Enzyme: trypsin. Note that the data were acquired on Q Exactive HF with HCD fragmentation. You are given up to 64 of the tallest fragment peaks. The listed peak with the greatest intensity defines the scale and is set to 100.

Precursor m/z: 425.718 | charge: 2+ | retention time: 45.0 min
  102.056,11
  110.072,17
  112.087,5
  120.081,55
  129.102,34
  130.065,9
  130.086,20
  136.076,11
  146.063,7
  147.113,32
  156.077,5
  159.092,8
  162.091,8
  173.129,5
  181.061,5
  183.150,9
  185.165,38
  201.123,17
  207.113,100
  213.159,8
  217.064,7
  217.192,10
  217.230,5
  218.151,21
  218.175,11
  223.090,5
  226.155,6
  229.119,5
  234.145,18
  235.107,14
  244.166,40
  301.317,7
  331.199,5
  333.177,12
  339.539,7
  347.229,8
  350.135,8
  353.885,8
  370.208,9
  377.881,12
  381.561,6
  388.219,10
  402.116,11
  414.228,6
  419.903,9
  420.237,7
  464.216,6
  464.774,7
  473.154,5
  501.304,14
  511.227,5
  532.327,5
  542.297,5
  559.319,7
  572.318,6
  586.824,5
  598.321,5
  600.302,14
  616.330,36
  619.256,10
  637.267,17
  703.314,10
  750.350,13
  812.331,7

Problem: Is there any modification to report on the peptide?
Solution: Modifications to report: none.

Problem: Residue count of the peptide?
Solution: 8 residues long.

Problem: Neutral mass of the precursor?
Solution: That works out to 849.421 Da: (m/z − 1.00728) × 2.

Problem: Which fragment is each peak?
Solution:
147.113 → y1
244.166 → y2
331.199 → y3
388.219 → y4
501.304 → y5
616.330 → y6
235.107 → b2
350.135 → b3
129.102 → y1-H2O
130.086 → y1-NH3
226.155 → y2-H2O
370.208 → y4-H2O
598.321 → y6-H2O
207.113 → a2
201.123 → DL-CO internal
229.119 → DL internal
120.081 → imm. F

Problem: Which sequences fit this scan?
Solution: SFDLGSPK [99%]